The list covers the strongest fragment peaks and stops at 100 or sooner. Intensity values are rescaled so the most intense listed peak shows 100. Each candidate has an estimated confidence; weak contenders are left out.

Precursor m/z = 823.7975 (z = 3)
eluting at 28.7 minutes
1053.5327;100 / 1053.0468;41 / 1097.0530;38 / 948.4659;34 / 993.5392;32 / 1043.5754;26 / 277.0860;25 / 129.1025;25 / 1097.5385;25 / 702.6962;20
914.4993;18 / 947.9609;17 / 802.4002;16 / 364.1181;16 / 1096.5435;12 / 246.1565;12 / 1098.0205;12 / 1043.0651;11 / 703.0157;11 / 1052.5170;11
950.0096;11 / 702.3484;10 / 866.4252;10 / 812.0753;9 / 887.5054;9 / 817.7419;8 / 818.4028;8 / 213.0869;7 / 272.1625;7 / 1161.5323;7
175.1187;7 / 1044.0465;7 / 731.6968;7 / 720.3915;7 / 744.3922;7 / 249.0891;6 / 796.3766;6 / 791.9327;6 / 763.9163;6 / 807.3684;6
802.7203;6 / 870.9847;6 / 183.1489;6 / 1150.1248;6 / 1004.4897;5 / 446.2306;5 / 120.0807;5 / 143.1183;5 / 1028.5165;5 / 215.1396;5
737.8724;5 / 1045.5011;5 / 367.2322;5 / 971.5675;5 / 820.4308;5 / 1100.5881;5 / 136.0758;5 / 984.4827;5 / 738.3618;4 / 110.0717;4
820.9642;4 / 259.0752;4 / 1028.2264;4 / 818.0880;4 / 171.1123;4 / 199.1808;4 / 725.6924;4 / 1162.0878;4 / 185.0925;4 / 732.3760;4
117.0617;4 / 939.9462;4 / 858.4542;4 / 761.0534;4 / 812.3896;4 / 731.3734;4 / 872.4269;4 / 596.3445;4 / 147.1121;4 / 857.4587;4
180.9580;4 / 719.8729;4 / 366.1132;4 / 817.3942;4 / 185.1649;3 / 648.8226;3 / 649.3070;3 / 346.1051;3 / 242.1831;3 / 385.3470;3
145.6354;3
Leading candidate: GITLVSASTLSPELREQLKAGGNK
Match probability: 90%
Monoisotopic mass: 2468.3599 Da
Precursor mass error: +4.4 ppm
Bonds covered: 11 of 23
Protein: Large ribosomal subunit protein uL18 (rplR, A0A1M6G9C2)
Residues the ladder does not order: G1-I2, T9-L10, P12-K19, A20-N23
Explained peaks:
- 147.11: y1
- 446.23: y5
- 720.39: y13^2+
- 763.92: y14^2+
- 870.98: y16^2+
- 914.50: y17^2+
- 950.01: y18^2+
- 993.54: y19^2+
- 1043.07: y20^2+
- 1150.12: y22^2+
- 171.11: b2
- 272.16: b3
- 129.10: y1-H2O
- 367.23: b4-H2O
- 143.12: a2
- 1043.58: y20^2+ isotope

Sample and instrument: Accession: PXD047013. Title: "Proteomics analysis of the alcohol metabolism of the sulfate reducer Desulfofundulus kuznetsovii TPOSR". Sample from Desulfofundulus sp. TPOSR. For digestion, trypsin was used. Spectra from Orbitrap Exploris 480, fragmentation method HCD.